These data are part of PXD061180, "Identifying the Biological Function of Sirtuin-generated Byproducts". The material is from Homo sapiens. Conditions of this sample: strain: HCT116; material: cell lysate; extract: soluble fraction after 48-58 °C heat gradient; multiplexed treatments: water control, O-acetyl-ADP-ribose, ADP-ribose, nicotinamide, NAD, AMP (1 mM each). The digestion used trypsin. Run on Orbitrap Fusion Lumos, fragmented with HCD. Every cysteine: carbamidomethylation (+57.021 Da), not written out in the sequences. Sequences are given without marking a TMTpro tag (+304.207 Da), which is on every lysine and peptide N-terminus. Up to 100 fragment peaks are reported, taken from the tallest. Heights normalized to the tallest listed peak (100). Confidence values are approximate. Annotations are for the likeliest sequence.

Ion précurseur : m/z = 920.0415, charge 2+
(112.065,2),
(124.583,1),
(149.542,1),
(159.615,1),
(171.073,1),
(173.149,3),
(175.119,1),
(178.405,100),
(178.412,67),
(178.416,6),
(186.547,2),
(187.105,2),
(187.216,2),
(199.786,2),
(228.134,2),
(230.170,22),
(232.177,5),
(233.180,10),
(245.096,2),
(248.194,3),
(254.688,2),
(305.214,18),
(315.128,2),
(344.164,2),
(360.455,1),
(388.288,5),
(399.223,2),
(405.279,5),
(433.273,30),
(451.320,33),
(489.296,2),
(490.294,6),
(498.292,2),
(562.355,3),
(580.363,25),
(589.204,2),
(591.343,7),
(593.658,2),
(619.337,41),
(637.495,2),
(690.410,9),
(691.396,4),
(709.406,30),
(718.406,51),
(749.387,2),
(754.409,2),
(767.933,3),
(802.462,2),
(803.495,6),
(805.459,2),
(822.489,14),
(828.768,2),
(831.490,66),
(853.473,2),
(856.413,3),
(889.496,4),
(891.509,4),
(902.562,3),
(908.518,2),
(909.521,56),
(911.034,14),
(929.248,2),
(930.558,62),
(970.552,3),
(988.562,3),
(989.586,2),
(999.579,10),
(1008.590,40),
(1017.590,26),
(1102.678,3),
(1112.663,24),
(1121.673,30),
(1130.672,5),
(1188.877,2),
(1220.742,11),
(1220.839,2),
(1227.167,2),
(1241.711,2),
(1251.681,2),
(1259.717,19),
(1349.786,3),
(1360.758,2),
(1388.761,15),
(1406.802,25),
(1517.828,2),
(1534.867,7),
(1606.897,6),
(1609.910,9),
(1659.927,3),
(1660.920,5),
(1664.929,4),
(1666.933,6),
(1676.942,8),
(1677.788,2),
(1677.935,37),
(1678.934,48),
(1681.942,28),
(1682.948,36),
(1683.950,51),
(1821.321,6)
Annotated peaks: 305.214 (cleaved tag), 399.223 (int(GEVI)), 405.279 (a1), 433.273 (b1), 451.320 (y1), 490.294 (b2), 562.355 (y2-H2O), 580.363 (y2), 591.343 (a3), 619.337 (b3), 690.410 (a4), 691.396 (y3-H2O), 709.406 (y3), 718.406 (b4), 803.495 (a5), 805.459 (y4-NH3), 822.489 (y4), 831.490 (b5), 891.509 (y5-H2O), 902.562 (a6), 909.521 (y5), 911.034 (precursor-H2O++), 930.558 (b6), 999.579 (b7-H2O), 1008.590 (y6), 1017.590 (b7), 1102.678 (a8), 1112.663 (b8-H2O), 1121.673 (y7), 1130.672 (b8), 1220.742 (y8), 1241.711 (b9-H2O), 1259.717 (b9), 1349.786 (y9), 1360.758 (a10), 1388.761 (b10), 1406.802 (y10)
Potential peptides: {"QGEVIVSIEEK": "confident, 99%"}
Mods: only the fixed ones
Monoisotopic mass: 1838.0646 Da
Explained intensity: 56%
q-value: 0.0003
Protein's organism: Homo sapiens